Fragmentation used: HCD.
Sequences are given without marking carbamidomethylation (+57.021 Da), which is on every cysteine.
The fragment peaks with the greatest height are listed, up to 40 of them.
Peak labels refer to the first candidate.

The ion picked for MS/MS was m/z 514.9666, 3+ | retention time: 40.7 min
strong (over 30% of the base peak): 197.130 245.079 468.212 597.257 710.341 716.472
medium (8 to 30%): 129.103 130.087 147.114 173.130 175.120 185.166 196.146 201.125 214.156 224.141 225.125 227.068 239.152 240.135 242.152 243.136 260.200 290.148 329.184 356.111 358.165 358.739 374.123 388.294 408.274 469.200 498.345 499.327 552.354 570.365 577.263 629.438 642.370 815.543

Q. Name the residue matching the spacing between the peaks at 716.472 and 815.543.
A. Taking the difference yields 99.071, in agreement with valine (V), residue mass 99.068.

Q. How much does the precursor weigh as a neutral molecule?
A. 1541.878 Da, which is the difference m/z − 1.00728 multiplied by 3.

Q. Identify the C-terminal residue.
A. Leucine or isoleucine (L/I)

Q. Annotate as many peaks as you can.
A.
260.200	y2 +KL
388.294	y3 +K
629.438	y5 +LQ
716.472	y6 +S
358.739	y6^2
815.543	y7 +V
408.274	y7^2
242.152	b2 +QL
498.345	y4-18
499.327	y4-17
642.370	y11-18^2
224.141	b2-18
225.125	b2-17
468.212	b4-18
469.200	b4-17
597.257	b5-18
710.341	b6-18
214.156	a2
173.130	SL-28 internal
201.125	SL internal
227.068	ED-18 internal
243.136	LE internal
245.079	ED internal
329.184	SLQ internal
356.111	EDE-18 internal
358.165	LED internal
374.123	EDE internal

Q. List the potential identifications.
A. QLEDELVSLQKKL
Conf.: 99%